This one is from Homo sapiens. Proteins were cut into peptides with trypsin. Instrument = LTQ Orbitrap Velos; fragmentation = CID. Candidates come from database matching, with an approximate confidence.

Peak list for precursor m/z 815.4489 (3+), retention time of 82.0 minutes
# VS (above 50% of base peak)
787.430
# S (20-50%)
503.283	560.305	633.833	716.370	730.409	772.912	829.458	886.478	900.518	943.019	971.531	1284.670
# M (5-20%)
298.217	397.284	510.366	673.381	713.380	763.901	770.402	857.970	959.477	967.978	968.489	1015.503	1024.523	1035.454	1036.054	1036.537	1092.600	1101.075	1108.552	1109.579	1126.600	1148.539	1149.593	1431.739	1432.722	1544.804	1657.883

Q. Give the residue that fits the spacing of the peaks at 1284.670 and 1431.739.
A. The match is phenylalanine (F): gap 147.069, residue mass 147.068.

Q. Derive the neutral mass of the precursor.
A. From (m/z − 1.00728) × 3 we get 2443.325 Da.

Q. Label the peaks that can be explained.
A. 503.283 y4; 560.305 y5; 673.381 y6; 730.409 y7; 787.430 y8; 900.518 y9; 967.978 y19 2+; 1024.523 y20 2+; 1109.579 y22 2+; 298.217 b3; 397.284 b4; 510.366 b5; 1126.600 b11; 1284.670 b13; 1431.739 b14; 1544.804 b15; 1657.883 b16; 713.380 y7-NH3; 770.402 y8-NH3; 959.477 y19-NH3 2+; 1101.075 y22-NH3 2+

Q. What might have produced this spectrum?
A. LIAVIGDEDTVTGFLLGGIGELNK (confidence 0.99)

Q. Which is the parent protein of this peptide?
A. V-type proton ATPase subunit F (ATP6V1F, Q16864), residues 7 to 30.

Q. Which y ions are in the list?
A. y4, y5, y6, y7, y8, y9, y19, y20 and y22.